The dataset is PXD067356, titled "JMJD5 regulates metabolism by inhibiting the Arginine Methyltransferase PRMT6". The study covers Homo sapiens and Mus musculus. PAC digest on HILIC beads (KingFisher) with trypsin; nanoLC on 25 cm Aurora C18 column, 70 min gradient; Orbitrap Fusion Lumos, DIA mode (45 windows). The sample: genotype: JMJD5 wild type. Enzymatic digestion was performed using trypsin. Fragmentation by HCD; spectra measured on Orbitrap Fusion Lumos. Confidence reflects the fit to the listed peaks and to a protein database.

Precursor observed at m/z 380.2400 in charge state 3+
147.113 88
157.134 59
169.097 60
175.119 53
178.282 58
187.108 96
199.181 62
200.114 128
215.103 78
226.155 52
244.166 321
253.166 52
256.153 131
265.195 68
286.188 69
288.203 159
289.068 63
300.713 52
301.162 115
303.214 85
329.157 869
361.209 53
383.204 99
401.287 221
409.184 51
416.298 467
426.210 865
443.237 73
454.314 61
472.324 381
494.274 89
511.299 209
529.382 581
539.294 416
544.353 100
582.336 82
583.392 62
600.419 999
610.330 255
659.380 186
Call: (+43.01)-REPIALIRK
Confidence in the match: 85%
Close rivals: -
Calculated mass: 1137.6982 Da; Precursor mass error: -0.0 ppm; Matched intensity: 69%; Organism: Homo sapiens; Order not shown by the fragments: none
Marked peaks:
600.42  y5
329.16  b2
426.21  b3
529.38  y4
416.30  y3
539.29  b4
610.33  b5
511.30  a4
200.11  b1
301.16  a2
147.11  y1
303.21  y2
582.34  a5
286.19  y2-NH3
265.20  y4++
583.39  y5-NH3
454.31  int(ALIR)
300.71  y5++
409.18  b3-NH3